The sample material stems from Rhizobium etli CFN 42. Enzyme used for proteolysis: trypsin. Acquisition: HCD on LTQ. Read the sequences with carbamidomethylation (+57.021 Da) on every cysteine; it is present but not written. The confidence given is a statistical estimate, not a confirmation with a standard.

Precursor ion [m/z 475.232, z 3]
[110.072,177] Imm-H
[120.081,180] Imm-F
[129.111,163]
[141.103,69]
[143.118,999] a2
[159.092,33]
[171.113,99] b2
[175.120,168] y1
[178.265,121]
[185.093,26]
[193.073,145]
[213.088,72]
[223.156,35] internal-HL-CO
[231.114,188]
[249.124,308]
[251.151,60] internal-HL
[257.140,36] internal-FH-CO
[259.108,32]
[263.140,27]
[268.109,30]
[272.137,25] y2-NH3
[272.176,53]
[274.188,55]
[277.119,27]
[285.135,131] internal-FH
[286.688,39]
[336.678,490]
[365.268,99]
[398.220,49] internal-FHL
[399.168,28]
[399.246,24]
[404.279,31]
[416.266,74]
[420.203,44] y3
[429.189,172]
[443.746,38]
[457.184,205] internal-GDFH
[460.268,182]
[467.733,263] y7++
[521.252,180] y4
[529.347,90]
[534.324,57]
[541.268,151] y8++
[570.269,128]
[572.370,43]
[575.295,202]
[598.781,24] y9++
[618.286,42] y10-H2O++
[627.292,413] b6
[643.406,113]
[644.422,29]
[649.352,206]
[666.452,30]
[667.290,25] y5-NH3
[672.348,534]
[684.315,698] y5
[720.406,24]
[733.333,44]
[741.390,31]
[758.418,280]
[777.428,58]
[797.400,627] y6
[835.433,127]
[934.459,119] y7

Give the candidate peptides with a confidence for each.
GIGDFHLYTMNR, probability 0.99

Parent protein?
Methylenetetrahydrofolate reductase (metF, Q2K697), residues 264 to 275.